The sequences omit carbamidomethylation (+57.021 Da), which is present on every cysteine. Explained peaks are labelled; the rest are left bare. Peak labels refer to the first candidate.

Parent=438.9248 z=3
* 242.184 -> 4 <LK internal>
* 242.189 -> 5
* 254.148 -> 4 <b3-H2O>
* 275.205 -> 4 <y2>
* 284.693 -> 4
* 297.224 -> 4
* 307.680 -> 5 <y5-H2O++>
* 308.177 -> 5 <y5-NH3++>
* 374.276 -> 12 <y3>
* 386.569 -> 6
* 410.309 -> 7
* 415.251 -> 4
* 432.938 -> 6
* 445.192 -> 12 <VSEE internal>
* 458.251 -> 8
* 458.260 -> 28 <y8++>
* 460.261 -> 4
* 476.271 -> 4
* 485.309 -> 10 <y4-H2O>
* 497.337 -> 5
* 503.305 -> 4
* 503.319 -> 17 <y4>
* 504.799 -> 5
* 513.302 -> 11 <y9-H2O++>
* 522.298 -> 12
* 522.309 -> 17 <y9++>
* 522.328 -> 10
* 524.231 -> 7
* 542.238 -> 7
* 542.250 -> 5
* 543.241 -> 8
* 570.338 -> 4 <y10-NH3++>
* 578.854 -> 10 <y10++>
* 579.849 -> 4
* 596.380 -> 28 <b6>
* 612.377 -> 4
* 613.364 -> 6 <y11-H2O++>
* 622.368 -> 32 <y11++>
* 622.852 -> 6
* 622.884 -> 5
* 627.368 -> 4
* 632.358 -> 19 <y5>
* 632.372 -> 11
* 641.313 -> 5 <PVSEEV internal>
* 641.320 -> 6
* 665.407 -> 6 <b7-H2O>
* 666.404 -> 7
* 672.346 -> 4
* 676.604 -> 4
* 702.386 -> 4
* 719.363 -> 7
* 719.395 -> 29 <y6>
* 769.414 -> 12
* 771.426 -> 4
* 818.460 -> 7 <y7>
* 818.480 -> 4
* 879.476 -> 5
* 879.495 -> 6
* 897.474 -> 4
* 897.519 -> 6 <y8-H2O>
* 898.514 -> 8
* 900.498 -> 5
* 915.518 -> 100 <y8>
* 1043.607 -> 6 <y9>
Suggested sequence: ASLKPVSEEVKK
Conf.: 99%
Modified residues: none
Elemental formula: C58H103N15O19
Monoisotopic mass: 1313.7555 Da
Error: -2.2 ppm
Matched intensity: 63%
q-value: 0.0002
Organism: Candidatus Lokiarchaeum
Neutral mass: 1313.753 Da
Stretches of unproven order: none

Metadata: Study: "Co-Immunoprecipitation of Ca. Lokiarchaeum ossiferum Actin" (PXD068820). Sampled organism(s): Candidatus Lokiarchaeum ossiferum. Sample conditions: material: formaldehyde-crosslinked cell lysate; treatment: anti-Lokiactin antibody pull-down; extract: immunoprecipitation, on-bead digest. The proteins underwent trypsin digestion. Measurements were performed with timsTOF HT as the instrument.